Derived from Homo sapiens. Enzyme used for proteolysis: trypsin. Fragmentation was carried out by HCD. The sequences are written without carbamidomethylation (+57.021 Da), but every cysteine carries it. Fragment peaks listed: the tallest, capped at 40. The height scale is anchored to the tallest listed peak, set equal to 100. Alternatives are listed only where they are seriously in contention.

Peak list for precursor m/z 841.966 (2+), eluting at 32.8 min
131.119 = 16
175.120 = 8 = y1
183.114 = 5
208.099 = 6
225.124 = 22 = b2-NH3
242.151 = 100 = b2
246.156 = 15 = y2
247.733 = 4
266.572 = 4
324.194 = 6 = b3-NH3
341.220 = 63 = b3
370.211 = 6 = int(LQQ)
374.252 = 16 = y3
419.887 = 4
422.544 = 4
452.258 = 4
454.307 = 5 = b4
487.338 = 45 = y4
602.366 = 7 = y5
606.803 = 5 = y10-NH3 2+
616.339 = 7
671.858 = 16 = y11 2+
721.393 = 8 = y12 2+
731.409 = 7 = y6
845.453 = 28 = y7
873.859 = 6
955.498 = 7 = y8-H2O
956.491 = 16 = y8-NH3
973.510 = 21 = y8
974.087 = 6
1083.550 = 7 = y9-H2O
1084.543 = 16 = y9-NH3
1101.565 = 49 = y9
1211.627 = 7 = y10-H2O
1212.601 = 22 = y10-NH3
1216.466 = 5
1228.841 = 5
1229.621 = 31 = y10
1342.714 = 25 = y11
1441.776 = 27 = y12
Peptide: IQVLQQQNEDLKAR
Confidence: near certain, 99%
Mods: none
Elemental formula: C71H123N23O24
Theoretical neutral mass: 1681.9111 Da
Intensity explained: 88%
Cleavages seen: 12 of 13
Protein's organism: Homo sapiens